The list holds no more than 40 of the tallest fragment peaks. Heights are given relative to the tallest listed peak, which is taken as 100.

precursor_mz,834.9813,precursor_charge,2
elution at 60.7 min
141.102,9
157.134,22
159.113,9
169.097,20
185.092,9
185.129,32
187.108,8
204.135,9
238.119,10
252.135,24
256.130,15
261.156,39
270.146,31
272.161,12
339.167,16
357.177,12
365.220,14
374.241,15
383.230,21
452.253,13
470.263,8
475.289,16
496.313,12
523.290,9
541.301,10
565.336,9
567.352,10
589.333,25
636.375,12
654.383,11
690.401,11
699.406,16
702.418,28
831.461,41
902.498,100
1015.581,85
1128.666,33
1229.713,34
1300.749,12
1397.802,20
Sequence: ALSPATLLAELNTIGGK
Est. probability: 99%
Mods: none
Monoisotopic mass: 1667.9458 Da
Precursor error: +1.4 ppm
Bond coverage: 14 of 16
Measured neutral mass: 1667.948 Da
Order not fixed by the main ion series: A1-L2, G16-K17
Fragment matches: 141.102 internal-PA-CO, 157.134 a2, 169.097 internal-PA, 185.092 internal-SP, 185.129 b2, 187.108 y2-NH3, 204.135 y2, 238.119 internal-SPA-H2O, 252.135 internal-PAT-H2O, 256.130 internal-SPA, 261.156 y3, 270.146 internal-PAT, 272.161 b3, 339.167 internal-ELN-H2O, 357.177 internal-ELN, 374.241 y4, 383.230 internal-PATL, 475.289 y5, 496.313 internal-PATLL, 523.290 b6-H2O, 541.301 b6, 567.352 internal-PATLLA, 589.333 y6, 636.375 b7-H2O, 654.383 b7, 690.401 y14-H2O++, 699.406 y14++, 702.418 y7, 831.461 y8, 902.498 y9, 1015.581 y10, 1128.666 y11, 1229.713 y12, 1300.749 y13, 1397.802 y14

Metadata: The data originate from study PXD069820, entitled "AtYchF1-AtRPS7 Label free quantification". Sample source (organism): Arabidopsis thaliana. Label-free proteomics of Arabidopsis seedlings overexpressing AtYchF1 or AtRPS7 in their respective knockdown mutant backgrounds. Lines expressing interaction-deficient mutant forms are included to assess the functional significance of the YchF1–RPS7 interaction, with Columbia wild type as a control. Sample details: material: whole seedlings; time: 11 days old. Protease for the digest: trypsin. Instrument = Orbitrap Fusion Lumos; fragmentation = HCD.